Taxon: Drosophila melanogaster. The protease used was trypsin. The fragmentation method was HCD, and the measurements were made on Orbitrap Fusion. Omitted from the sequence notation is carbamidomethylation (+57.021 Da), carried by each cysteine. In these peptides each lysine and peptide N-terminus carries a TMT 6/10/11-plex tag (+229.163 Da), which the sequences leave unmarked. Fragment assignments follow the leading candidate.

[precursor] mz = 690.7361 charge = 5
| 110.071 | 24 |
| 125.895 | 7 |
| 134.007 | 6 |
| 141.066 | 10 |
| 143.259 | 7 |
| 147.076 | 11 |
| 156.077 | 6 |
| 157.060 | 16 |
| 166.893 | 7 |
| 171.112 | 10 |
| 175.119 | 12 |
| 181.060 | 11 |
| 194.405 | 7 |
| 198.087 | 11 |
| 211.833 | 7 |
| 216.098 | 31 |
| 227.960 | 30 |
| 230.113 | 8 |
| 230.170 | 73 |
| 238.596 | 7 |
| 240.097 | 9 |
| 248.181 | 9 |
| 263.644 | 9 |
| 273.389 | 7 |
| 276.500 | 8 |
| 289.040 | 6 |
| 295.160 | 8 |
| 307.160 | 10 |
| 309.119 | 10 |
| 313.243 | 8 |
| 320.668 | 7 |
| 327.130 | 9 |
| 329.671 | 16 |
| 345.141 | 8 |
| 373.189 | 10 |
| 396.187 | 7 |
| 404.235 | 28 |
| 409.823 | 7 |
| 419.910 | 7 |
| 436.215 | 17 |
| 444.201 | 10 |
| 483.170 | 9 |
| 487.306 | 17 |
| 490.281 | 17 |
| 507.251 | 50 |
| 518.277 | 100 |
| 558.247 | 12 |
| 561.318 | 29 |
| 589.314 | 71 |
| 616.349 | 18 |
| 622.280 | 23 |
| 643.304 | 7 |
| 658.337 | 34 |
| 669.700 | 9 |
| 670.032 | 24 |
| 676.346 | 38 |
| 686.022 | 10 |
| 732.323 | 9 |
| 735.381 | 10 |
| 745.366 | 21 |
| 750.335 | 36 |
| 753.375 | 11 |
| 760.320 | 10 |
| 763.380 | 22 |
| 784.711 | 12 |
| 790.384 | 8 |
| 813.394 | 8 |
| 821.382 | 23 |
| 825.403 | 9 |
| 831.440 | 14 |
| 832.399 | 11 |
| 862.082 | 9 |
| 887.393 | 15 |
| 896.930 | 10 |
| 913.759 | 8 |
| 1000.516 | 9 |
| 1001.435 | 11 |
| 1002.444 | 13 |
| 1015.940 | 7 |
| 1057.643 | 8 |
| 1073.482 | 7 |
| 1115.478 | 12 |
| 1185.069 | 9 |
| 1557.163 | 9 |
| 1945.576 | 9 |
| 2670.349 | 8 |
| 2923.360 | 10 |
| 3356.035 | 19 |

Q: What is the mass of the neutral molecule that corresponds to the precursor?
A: A neutral mass of 3448.644 Da follows from (m/z − 1.00728) × 5.

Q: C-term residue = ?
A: It is arginine (R).

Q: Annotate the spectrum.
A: 175.12 [y1 +R] | 436.22 [y4 +SSS] | 507.25 [y5 +A] | 622.28 [y6 +D] | 750.34 [y7 +Q] | 887.39 [y8 +H] | 444.20 [y8++] | 1001.44 [y9 +N] | 1115.48 [y10 +N] | 558.25 [y10++] | 821.38 [y15++] | 404.24 [b2 +SS] | 518.28 [b3 +N] | 589.31 [b4 +A] | 676.35 [b5 +S] | 763.38 [b6 +S] | 732.32 [y7-H2O] | 658.34 [b5-H2O] | 745.37 [b6-H2O] | 832.40 [b7-H2O] | 490.28 [a3] | 561.32 [a4] | 735.38 [a6] | 198.09 [internal SQ-H2O] | 216.10 [internal SQ] | 327.13 [internal SQE-H2O] | 345.14 [internal SQE] | 487.31 [internal EK] | 616.35 [internal EEK] | 110.07 [H immonium] | 230.17 [intact tag] | 1002.44 [y9 13C]

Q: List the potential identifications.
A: {"SSNASSSQSQEEKPTSQLNNHQDASSSR": "99%"}

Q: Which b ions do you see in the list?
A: b2, b3, b4, b5 and b6.